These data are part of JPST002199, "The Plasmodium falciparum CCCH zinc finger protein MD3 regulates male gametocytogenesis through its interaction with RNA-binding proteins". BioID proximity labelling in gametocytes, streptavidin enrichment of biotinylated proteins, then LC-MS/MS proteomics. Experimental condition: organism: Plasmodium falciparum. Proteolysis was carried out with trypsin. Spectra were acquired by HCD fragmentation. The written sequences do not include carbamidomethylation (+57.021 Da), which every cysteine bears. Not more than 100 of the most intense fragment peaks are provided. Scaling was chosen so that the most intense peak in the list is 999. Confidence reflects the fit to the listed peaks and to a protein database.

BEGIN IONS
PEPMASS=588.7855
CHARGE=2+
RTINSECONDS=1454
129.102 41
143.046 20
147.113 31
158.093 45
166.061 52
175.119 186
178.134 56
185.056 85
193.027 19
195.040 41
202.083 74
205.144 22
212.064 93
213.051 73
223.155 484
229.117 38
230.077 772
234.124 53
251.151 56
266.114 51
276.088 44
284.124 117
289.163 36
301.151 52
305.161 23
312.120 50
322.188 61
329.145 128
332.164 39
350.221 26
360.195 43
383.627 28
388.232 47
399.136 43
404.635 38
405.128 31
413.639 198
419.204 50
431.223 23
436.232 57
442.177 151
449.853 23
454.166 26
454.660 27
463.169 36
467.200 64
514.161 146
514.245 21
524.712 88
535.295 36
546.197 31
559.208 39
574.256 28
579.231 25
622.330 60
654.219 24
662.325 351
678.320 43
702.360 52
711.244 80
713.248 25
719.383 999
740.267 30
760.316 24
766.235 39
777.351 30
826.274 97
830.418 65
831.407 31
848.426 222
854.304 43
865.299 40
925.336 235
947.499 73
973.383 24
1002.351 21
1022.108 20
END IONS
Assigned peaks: 158.093 is y1-NH3, 175.119 is y1, 202.083 is a2, 212.064 is b2-H2O, 213.051 is b2-NH3, 229.117 is int(VE), 230.077 is b2, 289.163 is y2, 301.151 is a3, 312.120 is b3-NH3, 329.145 is b3, 360.195 is y6++, 388.232 is y3, 535.295 is y4, 622.330 is y5, 702.360 is y6-NH3, 719.383 is y6, 830.418 is y7-H2O, 831.407 is y7-NH3, 848.426 is y7, 947.499 is y8
Likeliest peptide: DNVEPSFVNR
Assignment confidence: high
PTMs: none | Elemental formula: C50H77N15O18 | Mass error: -0.6 ppm | Bonds covered: 8 of 9 | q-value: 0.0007 | Order not fixed by the main ion series: D1-N2